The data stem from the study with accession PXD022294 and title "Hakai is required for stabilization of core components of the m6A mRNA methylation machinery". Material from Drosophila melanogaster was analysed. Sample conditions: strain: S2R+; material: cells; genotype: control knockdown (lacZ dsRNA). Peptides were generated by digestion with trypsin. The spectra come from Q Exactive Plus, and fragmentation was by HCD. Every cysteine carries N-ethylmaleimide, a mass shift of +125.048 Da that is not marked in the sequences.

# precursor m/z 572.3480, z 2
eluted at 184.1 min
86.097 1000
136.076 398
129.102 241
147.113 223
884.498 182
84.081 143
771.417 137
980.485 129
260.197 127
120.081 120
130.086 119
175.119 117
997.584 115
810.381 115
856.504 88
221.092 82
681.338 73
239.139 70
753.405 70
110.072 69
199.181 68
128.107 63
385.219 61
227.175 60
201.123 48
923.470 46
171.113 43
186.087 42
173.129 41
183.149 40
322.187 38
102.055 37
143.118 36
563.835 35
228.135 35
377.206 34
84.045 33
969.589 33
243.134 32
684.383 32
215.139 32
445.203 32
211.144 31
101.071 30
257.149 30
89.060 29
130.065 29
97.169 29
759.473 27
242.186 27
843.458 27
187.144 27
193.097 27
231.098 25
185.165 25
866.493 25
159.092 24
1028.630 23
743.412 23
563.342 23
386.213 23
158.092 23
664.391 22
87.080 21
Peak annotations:
84.081 imm(K-NH3)
86.097 imm(L/I)
129.102 y(1)-H2O
130.086 y(1)-NH3
147.113 y(1)
159.092 imm(W)
173.129 LS-CO internal
199.181 IL-CO internal
201.123 LS internal
227.175 IL internal
242.186 y(2)-H2O
260.197 y(2)
377.206 b(6)-H2O²⁺
385.219 b(3)
386.213 b(6)²⁺
563.342 precursor-H2O²⁺
563.835 precursor-NH3²⁺
684.383 b(5)
753.405 b(6)-H2O
759.473 y(6)
771.417 b(6)
856.504 a(7)
866.493 b(7)-H2O
884.498 b(7)
969.589 a(8)
997.584 b(8)
Hits:
1) RIDWLSILK (near certain, 99%)
Mods: none
Molecular formula: C54H90N14O13
Calculated mass: 1142.6812 Da
Precursor error: +0.2 ppm
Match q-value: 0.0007
Protein: Serine/threonine-protein kinase ATM (tefu, Q5EAK6)
Organism: Drosophila melanogaster
Neutral mass: 1142.681 Da
Order not shown by the fragments: R1-D3, W4-L5